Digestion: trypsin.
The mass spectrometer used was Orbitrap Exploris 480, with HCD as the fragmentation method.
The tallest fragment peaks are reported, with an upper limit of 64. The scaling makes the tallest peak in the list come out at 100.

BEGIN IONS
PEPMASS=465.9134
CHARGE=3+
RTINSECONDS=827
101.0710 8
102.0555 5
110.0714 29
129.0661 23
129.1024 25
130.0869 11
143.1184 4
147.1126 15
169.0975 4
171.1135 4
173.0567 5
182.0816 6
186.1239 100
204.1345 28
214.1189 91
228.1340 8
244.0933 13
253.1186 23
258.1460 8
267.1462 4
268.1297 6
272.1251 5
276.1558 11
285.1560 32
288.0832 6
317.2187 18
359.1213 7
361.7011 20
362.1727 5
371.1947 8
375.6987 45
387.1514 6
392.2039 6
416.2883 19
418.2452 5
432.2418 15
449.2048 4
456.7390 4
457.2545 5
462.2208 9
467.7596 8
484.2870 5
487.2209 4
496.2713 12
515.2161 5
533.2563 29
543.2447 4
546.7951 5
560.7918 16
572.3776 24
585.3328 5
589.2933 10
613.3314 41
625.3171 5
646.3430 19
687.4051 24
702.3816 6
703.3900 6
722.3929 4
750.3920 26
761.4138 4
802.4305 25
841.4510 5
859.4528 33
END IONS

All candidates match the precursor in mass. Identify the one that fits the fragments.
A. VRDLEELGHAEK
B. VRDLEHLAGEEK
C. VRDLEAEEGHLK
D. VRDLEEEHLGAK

The answer is B.

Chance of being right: 0.99
Matched peaks: [(102.06, "imm E"), (110.07, "imm H"), (129.10, "y1-H2O"), (130.09, "y1-NH3"), (147.11, "y1"), (258.15, "y2-H2O"), (276.16, "y2"), (371.19, "internal-LAGE"), (375.70, "b6²⁺"), (387.15, "internal-AGEE"), (392.20, "y7²⁺"), (432.24, "b7²⁺"), (462.22, "y4"), (467.76, "b8²⁺"), (484.29, "b4"), (496.27, "b9²⁺"), (533.26, "y5"), (560.79, "b10²⁺"), (585.33, "a5"), (613.33, "b5"), (625.32, "b11²⁺"), (646.34, "y6"), (722.39, "a6"), (750.39, "b6")]
Probably co-isolated: AGDDGVVIGK (2+), giving b2 129.07, y2 204.13, b3 244.09, y3 317.22, b4 359.12, y4 416.29, y6 572.38, y7 687.41, y8 802.43, y9 859.45